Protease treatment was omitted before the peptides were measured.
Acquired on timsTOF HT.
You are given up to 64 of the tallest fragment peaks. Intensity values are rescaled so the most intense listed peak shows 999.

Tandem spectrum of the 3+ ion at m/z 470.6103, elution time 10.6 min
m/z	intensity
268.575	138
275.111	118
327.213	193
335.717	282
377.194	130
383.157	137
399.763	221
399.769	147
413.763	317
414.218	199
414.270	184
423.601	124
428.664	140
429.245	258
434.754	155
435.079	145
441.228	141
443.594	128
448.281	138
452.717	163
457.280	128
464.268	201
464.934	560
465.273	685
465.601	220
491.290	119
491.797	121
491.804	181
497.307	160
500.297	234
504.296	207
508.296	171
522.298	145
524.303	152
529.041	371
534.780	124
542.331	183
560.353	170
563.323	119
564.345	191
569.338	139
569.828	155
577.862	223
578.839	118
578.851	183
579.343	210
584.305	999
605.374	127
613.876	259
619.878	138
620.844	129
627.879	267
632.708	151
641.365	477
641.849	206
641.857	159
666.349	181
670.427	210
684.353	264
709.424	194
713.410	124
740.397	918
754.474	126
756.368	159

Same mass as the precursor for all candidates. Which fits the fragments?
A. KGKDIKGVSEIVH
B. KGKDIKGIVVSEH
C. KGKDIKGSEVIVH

A (KGKDIKGVSEIVH). In terms of matched b and y ions, the counts are 12 for A, 9 for B and 9 for C.

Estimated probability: 99%
Labelled peaks: {"584.31": "y(5)+", "740.40": "y(7)+", "434.75": "y(8)++", "491.29": "y(9)++", "641.37": "y(12)++", "429.25": "b(4)+", "542.33": "b(5)+", "670.43": "b(6)+", "335.72": "b(6)++", "413.76": "b(8)++", "457.28": "b(9)++", "627.88": "b(12)++", "569.34": "b(11)-H2O++", "569.83": "b(11)-NH3++", "464.93": "p-NH3+++", "465.27": "p-NH3+++ M+1"}